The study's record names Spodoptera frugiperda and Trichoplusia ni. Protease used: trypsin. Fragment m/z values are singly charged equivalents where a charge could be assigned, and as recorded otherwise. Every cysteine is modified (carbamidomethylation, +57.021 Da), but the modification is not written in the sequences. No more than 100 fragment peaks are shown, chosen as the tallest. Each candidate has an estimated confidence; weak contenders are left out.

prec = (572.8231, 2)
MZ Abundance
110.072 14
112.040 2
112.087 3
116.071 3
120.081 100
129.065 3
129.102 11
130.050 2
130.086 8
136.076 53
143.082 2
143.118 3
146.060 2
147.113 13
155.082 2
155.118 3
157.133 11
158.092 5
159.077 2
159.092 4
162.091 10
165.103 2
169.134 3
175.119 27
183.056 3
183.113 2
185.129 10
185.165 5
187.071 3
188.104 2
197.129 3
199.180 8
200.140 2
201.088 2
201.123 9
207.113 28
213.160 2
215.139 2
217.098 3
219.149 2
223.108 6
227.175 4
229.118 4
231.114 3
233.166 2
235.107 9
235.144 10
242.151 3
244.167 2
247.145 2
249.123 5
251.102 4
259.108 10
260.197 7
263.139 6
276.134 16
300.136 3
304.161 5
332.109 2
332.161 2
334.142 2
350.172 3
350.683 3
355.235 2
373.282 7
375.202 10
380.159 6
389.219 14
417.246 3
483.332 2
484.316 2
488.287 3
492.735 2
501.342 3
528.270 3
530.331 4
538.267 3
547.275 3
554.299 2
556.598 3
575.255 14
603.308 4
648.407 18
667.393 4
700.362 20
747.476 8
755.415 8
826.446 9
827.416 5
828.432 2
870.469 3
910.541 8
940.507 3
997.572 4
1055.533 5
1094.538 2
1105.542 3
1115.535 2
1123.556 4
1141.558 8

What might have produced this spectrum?
FSYVFQLLK
Confidence in the match: 99%

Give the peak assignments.
120.08: F immonium
129.10: y1-H2O
130.09: y1-NH3
136.08: Y immonium
147.11: y1
207.11: a2
217.10: b2-H2O
235.11: b2
260.20: y2
332.16: SYV-H2O internal
350.17: SYV internal
355.24: QLL internal
373.28: y3
375.20: VFQ internal
380.16: b3-H2O
389.22: FQL internal
483.33: y4-H2O
484.32: y4-NH3
488.29: VFQL internal
501.34: y4
538.27: YVFQ internal
648.41: y5
747.48: y6
910.54: y7
997.57: y8

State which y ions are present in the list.
y1, y2, y3, y4, y5, y6, y7 and y8.

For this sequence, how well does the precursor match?
The computed m/z is 572.8237; the error is therefore -1.0 ppm.